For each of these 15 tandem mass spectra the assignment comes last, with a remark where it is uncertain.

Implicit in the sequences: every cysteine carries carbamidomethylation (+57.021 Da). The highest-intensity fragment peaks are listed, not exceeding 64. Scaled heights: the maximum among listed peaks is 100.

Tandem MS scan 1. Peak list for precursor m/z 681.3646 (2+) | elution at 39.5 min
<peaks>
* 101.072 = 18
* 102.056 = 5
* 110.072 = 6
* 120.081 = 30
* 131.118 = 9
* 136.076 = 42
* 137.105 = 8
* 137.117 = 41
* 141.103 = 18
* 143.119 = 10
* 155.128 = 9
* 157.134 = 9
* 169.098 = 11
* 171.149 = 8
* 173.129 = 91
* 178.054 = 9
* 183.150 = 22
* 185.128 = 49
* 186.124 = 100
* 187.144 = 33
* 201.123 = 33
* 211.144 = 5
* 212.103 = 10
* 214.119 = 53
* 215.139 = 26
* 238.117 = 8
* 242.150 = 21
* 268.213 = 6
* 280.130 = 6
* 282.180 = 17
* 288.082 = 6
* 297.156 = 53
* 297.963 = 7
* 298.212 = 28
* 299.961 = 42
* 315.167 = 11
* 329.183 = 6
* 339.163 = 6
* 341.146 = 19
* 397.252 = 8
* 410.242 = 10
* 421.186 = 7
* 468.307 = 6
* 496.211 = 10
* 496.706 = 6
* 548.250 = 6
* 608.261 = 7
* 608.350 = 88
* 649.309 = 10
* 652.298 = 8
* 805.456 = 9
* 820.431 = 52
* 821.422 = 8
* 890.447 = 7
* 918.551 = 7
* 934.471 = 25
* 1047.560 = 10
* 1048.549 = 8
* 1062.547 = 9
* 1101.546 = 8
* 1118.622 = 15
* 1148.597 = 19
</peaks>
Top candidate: NVTLNPDPNEIK[Label:13C(6)15N(2)], probability 99%
PTMs: a heavy SILAC label on K12 | Intensity explained: 42%
Peak labels: 102.056 (imm(E)), 137.117 (y1-H2O), 155.128 (y1), 186.124 (a2), 214.119 (b2), 268.213 (y2), 297.156 (b3-H2O), 315.167 (b3), 329.183 (int TLN), 341.146 (int PNE), 397.252 (y3), 410.242 (b4-H2O), 608.350 (y5), 820.431 (y7), 934.471 (y8), 1047.560 (y9), 1148.597 (y10)

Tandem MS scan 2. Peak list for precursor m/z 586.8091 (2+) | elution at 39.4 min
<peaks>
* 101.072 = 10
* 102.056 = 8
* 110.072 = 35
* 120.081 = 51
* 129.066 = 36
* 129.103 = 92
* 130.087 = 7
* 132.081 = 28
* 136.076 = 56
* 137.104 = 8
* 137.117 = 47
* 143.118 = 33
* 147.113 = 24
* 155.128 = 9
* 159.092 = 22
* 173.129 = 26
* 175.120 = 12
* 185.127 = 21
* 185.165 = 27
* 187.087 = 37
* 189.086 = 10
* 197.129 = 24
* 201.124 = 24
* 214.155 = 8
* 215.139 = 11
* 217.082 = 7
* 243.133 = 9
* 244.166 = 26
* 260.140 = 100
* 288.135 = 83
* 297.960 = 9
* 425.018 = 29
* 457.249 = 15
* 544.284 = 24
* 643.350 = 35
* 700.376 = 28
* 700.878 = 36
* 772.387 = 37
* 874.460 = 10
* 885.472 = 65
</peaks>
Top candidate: TWIEVSGSSAK[Label:13C(6)15N(2)], probability 99%
PTMs: a heavy SILAC label on K11 | Intensity explained: 38%
Peak labels: 102.056 (imm(E)), 137.117 (y1-H2O), 155.128 (y1), 159.092 (imm(W)), 260.140 (a2), 288.135 (b2), 457.249 (y5), 544.284 (y6), 643.350 (y7), 772.387 (y8), 885.472 (y9)

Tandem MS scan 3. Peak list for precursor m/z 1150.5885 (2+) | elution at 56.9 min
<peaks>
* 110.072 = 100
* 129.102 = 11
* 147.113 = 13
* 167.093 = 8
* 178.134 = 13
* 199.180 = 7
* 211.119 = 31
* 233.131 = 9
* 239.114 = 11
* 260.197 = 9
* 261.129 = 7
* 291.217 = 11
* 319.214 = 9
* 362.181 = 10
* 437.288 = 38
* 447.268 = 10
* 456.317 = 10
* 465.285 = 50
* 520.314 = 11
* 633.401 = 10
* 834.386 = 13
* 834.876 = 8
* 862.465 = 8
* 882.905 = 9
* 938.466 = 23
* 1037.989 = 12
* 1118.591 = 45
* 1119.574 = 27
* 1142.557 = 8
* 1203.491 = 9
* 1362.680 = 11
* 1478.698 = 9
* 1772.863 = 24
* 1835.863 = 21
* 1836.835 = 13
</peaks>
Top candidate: IITHPNFN[Deamidated]GNTLDNDIM[Oxidation]LIK, probability 85%; else IITHPN[Deamidated]FNGNTLDNDIM[Oxidation]LIK, probability 5%
PTMs: deamidation on N8 and oxidation on M17 | Intensity explained: 63%
Peak labels, assuming the first: 110.072 (imm(H)), 129.102 (y1-H2O), 147.113 (y1), 199.180 (a2), 211.119 (int TH-CO), 239.114 (int TH), 260.197 (y2), 437.288 (a4), 447.268 (b4-H2O), 456.317 (y4-CH4SO), 465.285 (b4), 520.314 (y4), 633.401 (y5), 834.386 (b15++), 862.465 (y7), 938.466 (b8), 1362.680 (y12), 1835.863 (y16)

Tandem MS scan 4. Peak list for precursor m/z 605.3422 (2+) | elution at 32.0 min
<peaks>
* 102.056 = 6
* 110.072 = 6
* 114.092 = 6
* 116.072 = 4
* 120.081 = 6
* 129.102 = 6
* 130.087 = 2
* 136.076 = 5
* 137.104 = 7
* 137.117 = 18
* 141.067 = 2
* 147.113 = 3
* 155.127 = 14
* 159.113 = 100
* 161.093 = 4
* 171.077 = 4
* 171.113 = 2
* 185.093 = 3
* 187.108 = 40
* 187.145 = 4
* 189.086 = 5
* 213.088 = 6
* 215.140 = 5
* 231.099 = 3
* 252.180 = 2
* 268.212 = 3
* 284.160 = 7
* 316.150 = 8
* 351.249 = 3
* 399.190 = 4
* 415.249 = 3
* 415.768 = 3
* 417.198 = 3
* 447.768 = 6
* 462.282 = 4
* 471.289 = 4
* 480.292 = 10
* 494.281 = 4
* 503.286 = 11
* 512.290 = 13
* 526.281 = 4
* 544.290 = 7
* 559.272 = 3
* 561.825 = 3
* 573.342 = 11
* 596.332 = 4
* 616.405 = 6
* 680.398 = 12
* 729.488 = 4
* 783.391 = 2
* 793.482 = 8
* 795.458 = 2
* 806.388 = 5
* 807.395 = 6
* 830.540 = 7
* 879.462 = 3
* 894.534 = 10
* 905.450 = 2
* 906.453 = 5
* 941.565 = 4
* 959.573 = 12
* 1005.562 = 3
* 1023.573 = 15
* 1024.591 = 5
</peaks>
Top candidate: SVETLK[Label:13C(6)15N(2)]EM[Oxidation]IK[Label:13C(6)15N(2)], probability 99%
PTMs: a heavy SILAC label on K6, oxidation on M8 and a heavy SILAC label on K10 | Intensity explained: 74%
Peak labels: 102.056 (imm(E)), 137.117 (y1-H2O), 155.127 (y1), 159.113 (a2), 187.108 (b2), 187.145 (int TL-CO), 213.088 (int ET-H2O), 215.140 (int TL), 231.099 (int ET), 268.212 (y2), 316.150 (b3), 351.249 (y3-CH4SO), 399.190 (b4-H2O), 415.249 (y3), 415.768 (y7-CH4SO++), 417.198 (b4), 447.768 (y7++), 480.292 (y4-CH4SO), 503.286 (y8-H2O++), 512.290 (y8++), 526.281 (y4-H2O), 544.290 (y4), 561.825 (y9++), 573.342 (prec-CH4SO++), 596.332 (prec-H2O++), 616.405 (y5-CH4SO), 680.398 (y5), 729.488 (y6-CH4SO), 793.482 (y6), 894.534 (y7), 959.573 (y8-CH4SO), 1005.562 (y8-H2O), 1023.573 (y8)

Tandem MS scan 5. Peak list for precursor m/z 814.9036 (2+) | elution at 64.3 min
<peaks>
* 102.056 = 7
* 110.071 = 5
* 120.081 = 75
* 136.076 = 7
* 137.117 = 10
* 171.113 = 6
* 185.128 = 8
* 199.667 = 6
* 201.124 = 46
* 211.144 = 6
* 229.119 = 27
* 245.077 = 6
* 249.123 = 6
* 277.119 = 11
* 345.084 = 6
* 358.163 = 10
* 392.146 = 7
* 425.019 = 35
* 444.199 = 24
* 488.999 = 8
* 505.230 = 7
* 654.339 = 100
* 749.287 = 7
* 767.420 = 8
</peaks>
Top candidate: DLFEDELIPLCEK[Label:13C(6)15N(2)], probability 99%
PTMs: a heavy SILAC label on K13 | Intensity explained: 82%
Peak labels: 102.056 (imm(E)), 120.081 (imm(F)), 137.117 (y1-H2O), 201.124 (a2), 211.144 (int IP), 229.119 (b2), 245.077 (int ED), 249.123 (int FE-CO), 277.119 (int FE), 358.163 (int DEL), 392.146 (int FED), 444.199 (y3), 505.230 (b4), 654.339 (y5), 749.287 (b6), 767.420 (y6)

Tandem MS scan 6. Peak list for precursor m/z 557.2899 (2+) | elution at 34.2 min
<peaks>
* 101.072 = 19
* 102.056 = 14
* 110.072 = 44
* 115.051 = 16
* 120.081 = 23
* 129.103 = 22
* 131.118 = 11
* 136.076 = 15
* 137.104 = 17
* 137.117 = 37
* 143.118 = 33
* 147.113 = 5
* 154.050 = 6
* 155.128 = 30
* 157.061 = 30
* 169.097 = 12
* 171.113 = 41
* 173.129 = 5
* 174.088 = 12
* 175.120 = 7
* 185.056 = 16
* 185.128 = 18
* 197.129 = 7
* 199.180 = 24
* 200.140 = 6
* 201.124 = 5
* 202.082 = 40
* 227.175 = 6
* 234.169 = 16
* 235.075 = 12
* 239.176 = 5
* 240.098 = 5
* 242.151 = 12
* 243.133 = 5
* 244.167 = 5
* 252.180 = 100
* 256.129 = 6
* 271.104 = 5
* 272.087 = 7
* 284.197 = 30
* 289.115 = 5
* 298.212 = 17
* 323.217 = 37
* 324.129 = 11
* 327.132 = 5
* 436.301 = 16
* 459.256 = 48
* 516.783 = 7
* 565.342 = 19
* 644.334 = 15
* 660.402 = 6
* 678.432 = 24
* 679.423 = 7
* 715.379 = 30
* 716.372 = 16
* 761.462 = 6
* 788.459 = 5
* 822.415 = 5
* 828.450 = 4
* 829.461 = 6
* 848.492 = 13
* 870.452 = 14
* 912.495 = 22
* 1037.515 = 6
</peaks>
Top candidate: SNSM[Oxidation]LELAPK[Label:13C(6)15N(2)], probability 99%
PTMs: oxidation on M4 and a heavy SILAC label on K10 | Intensity explained: 39%
Peak labels: 102.056 (imm(E)), 137.117 (y1-H2O), 155.128 (y1), 174.088 (a2), 185.056 (b2-NH3), 202.082 (b2), 234.169 (y2-H2O), 252.180 (y2), 271.104 (b3-H2O), 272.087 (b3-NH3), 289.115 (b3), 323.217 (y3), 436.301 (y4), 565.342 (y5), 678.432 (y6), 761.462 (y7-CH4SO), 848.492 (y8-CH4SO), 912.495 (y8)

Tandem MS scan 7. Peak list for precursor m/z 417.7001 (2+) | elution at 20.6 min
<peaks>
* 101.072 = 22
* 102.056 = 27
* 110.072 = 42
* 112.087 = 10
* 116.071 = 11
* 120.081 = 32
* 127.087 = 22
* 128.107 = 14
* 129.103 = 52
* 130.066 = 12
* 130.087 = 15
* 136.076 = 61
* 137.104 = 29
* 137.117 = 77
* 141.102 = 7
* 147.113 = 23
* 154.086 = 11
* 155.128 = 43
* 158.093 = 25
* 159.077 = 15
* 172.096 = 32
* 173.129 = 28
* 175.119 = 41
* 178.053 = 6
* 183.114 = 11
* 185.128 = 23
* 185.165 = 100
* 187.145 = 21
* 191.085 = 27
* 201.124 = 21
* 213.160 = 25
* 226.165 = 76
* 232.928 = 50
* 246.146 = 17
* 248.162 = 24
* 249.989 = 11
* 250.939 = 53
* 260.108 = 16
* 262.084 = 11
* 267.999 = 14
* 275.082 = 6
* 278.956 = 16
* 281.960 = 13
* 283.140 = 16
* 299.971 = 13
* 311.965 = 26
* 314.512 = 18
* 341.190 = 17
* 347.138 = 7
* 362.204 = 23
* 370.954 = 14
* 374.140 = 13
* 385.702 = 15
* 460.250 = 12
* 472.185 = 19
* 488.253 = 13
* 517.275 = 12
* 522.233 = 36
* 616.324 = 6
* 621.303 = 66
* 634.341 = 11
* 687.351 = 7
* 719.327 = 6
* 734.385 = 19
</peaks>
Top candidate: M[Oxidation]AQFDAK[Label:13C(6)15N(2)], probability 90%
PTMs: oxidation on M1 and a heavy SILAC label on K7 | Intensity explained: 23%
Peak labels: 101.072 (imm(Q)), 120.081 (imm(F)), 137.117 (y1-H2O), 155.128 (y1), 191.085 (a2), 226.165 (y2), 283.140 (b3-CH4SO), 341.190 (y3), 347.138 (b3), 385.702 (prec-CH4SO++), 488.253 (y4), 616.324 (y5), 687.351 (y6)

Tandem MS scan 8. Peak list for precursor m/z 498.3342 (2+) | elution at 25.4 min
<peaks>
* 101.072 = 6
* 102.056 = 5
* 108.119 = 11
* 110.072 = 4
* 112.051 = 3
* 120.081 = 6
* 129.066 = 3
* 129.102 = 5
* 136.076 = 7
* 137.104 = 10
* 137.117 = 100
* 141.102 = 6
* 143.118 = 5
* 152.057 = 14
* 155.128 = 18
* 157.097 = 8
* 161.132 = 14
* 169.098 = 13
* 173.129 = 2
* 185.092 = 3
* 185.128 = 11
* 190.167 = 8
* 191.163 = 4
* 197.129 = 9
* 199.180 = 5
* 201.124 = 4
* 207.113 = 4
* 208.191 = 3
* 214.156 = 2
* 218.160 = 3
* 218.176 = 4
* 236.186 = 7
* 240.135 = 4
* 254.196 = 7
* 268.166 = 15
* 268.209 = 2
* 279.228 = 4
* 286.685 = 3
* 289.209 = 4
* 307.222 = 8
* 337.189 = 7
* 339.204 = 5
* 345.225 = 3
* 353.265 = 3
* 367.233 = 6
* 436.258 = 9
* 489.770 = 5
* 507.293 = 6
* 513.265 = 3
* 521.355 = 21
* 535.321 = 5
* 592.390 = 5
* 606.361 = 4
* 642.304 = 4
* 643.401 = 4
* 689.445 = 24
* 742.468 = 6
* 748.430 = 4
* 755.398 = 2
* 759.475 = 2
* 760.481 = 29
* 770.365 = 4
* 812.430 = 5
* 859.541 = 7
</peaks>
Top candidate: K[Label:13C(6)15N(2)]VAPAPAVVK[Label:13C(6)15N(2)], probability 99%
PTMs: a heavy SILAC label on K1 and a heavy SILAC label on K10 | Intensity explained: 59%
Peak labels: 137.117 (y1-H2O), 155.128 (y1), 208.191 (a2), 218.176 (b2-H2O), 236.186 (b2), 240.135 (int APA), 254.196 (y2), 268.166 (int VAP), 279.228 (a3), 286.685 (b6++), 289.209 (b3-H2O), 307.222 (b3), 337.189 (int APAP), 339.204 (int VAPA), 345.225 (y7++), 353.265 (y3), 367.233 (int PAVV), 436.258 (int PAPAV), 521.355 (y5), 535.321 (int PAPAVV), 592.390 (y6), 643.401 (b7), 689.445 (y7), 742.468 (b8), 760.481 (y8), 859.541 (y9)

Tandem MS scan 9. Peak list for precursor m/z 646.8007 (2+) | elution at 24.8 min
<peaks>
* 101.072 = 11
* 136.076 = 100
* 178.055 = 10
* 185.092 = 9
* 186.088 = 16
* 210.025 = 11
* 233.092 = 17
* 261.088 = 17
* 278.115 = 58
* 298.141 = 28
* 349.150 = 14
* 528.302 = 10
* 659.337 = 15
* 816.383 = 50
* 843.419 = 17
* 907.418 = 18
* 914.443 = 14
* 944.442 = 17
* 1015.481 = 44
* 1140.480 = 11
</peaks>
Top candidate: YNAQCQETIR[Label:13C(6)15N(4)], probability 85%
PTMs: a heavy SILAC label on R10 | Intensity explained: 69%
Peak labels: 101.072 (imm(Q)), 136.076 (imm(Y)), 186.088 (int NA), 261.088 (b2-NH3), 278.115 (b2), 349.150 (b3), 528.302 (y4), 816.383 (y6), 944.442 (y7), 1015.481 (y8)

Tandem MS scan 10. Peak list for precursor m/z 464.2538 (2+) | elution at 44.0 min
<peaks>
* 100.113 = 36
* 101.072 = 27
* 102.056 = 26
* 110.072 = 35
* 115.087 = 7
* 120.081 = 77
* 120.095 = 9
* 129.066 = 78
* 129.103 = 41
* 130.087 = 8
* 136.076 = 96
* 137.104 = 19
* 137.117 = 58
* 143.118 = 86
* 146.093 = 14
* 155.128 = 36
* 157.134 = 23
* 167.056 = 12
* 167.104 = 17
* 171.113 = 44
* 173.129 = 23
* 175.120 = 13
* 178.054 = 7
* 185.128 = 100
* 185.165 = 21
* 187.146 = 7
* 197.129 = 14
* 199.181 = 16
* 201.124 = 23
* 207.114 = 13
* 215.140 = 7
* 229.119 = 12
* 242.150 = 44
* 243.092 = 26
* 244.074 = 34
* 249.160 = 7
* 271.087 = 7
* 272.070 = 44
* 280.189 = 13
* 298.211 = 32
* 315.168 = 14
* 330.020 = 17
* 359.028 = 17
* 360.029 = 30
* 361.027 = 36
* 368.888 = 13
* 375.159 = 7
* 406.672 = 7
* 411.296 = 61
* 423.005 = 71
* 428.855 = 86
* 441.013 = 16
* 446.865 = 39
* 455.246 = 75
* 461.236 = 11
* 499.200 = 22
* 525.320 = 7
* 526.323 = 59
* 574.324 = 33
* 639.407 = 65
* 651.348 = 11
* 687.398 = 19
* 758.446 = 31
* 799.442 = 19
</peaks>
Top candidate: QCLDLLR[Label:13C(6)15N(4)], probability 99%
PTMs: a heavy SILAC label on R7 | Intensity explained: 26%
Peak labels: 101.072 (a1), 185.128 (y1), 271.087 (b2-H2O), 272.070 (b2-NH3), 298.211 (y2), 411.296 (y3), 455.246 (prec-H2O++), 499.200 (b4-H2O), 526.323 (y4), 639.407 (y5), 799.442 (y6)

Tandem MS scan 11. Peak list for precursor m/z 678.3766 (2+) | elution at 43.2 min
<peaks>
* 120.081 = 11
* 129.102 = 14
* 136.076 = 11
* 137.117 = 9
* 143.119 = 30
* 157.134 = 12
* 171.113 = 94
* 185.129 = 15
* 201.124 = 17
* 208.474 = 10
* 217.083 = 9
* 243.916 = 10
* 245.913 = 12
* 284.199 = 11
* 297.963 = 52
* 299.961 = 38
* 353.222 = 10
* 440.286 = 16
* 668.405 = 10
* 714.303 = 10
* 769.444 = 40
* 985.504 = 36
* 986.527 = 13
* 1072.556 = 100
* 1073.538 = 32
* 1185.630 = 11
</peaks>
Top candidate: VALSSETEVALAR[Label:13C(6)15N(4)], probability 99%
PTMs: a heavy SILAC label on R13 | Intensity explained: 63%
Peak labels: 143.119 (a2), 171.113 (b2), 185.129 (y1), 201.124 (int LS), 217.083 (int SE), 284.199 (b3), 353.222 (b4-H2O), 440.286 (y4), 668.405 (y6), 769.444 (y7), 985.504 (y9), 1072.556 (y10), 1185.630 (y11)

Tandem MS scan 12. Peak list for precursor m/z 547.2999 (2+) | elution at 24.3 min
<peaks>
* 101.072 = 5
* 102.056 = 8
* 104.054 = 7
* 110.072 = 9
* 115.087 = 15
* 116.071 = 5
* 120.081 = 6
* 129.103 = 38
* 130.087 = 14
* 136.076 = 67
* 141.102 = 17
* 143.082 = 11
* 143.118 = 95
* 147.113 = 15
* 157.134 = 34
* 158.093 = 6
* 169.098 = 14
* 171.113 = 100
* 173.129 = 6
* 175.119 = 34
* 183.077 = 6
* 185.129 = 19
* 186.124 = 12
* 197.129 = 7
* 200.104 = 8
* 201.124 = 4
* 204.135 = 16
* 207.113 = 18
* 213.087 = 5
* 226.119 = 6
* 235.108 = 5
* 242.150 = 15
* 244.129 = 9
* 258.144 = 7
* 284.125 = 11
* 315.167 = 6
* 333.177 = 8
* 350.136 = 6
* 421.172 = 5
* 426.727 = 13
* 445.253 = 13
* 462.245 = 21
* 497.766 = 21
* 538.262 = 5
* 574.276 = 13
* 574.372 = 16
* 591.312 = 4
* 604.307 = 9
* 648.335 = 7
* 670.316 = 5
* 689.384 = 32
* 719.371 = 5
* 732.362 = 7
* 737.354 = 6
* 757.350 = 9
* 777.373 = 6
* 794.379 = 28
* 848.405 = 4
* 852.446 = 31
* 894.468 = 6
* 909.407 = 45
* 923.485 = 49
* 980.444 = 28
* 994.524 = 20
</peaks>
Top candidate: not identified

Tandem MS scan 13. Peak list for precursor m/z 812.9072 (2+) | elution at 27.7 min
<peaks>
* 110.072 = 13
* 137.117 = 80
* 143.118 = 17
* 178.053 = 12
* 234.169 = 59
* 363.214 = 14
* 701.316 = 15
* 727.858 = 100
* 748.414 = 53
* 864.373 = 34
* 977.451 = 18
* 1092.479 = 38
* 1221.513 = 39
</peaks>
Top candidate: AVPK[Label:13C(6)15N(2)]EDIYSGGGGGGSR[Label:13C(6)15N(4)], probability 90%
PTMs: a heavy SILAC label on K4 and a heavy SILAC label on R17 | Intensity explained: 53%
Peak labels: 143.118 (a2), 701.316 (y9), 727.858 (y15++), 864.373 (y10), 977.451 (y11), 1092.479 (y12), 1221.513 (y13)

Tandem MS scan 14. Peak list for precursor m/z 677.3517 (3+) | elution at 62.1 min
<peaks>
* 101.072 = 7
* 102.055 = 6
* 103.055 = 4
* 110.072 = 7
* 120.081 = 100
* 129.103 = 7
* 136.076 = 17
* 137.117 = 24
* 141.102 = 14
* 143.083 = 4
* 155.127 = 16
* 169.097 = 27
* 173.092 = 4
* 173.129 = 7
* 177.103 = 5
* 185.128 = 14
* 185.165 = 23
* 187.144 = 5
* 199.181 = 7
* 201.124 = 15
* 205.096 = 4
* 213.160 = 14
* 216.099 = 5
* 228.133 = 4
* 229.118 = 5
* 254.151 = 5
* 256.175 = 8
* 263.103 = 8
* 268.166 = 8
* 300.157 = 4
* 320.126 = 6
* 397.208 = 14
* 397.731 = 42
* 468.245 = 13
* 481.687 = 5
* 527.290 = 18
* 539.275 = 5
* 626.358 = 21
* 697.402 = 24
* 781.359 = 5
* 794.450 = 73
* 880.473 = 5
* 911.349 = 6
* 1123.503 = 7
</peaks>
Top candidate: LVSQDNFGFDLPAVEAATK[Label:13C(6)15N(2)], probability 90%
PTMs: a heavy SILAC label on K19 | Intensity explained: 83%
Peak labels: 101.072 (imm(Q)), 102.055 (imm(E)), 120.081 (imm(F)), 137.117 (y1-H2O), 141.102 (int PA-CO), 143.083 (int AA), 155.127 (y1), 169.097 (int PA), 173.092 (int AT), 177.103 (int FG-CO), 185.165 (a2), 201.124 (int DL-CO), 205.096 (int FG), 213.160 (b2), 216.099 (int SQ), 229.118 (int DL), 256.175 (y2), 263.103 (int FD), 268.166 (int PAV), 300.157 (int AVE), 320.126 (int GFD), 397.208 (int DLPA), 397.731 (y8++), 468.245 (int PAVEA), 527.290 (y5), 626.358 (y6), 697.402 (y7), 794.450 (y8), 1123.503 (b10)

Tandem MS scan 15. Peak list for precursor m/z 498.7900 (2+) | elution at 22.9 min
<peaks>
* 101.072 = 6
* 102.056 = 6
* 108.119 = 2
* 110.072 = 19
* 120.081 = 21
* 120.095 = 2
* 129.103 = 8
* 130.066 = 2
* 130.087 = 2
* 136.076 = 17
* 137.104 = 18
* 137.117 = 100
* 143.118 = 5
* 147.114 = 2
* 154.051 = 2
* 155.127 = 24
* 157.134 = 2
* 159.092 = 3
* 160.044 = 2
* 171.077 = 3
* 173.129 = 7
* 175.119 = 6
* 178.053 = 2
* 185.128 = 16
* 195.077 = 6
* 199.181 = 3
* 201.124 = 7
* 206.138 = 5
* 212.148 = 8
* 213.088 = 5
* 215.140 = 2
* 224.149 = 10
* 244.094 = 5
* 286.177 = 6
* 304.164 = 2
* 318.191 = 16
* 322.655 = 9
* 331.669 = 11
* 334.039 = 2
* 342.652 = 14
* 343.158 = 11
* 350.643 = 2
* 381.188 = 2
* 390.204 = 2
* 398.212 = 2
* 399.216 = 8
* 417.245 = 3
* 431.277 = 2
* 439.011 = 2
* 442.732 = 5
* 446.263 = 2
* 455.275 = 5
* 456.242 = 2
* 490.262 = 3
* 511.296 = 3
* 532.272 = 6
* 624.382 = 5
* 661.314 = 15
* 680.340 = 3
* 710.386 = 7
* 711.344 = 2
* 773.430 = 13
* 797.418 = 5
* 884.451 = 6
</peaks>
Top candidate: SK[Label:13C(6)15N(2)]ENVLYK[Label:13C(6)15N(2)], probability 99%
PTMs: a heavy SILAC label on K2 and a heavy SILAC label on K8 | Intensity explained: 40%
Peak labels: 102.056 (imm(E)), 136.076 (imm(Y)), 137.117 (y1-H2O), 155.127 (y1), 206.138 (b2-H2O), 224.149 (b2), 318.191 (y2), 431.277 (y3), 446.263 (y7-H2O++), 455.275 (y7++), 773.430 (y6)

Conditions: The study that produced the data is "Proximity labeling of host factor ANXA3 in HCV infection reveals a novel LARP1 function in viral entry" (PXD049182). The sample: organism: Homo sapiens; hepatitis C virus; strain: Huh7.5; material: cell lysate streptavidin pull-down; extract: biotinylated proteins, streptavidin enrichment, in-gel trypsin digest. Protease used: trypsin. Peptides were fragmented with HCD and the spectra were recorded on Q Exactive.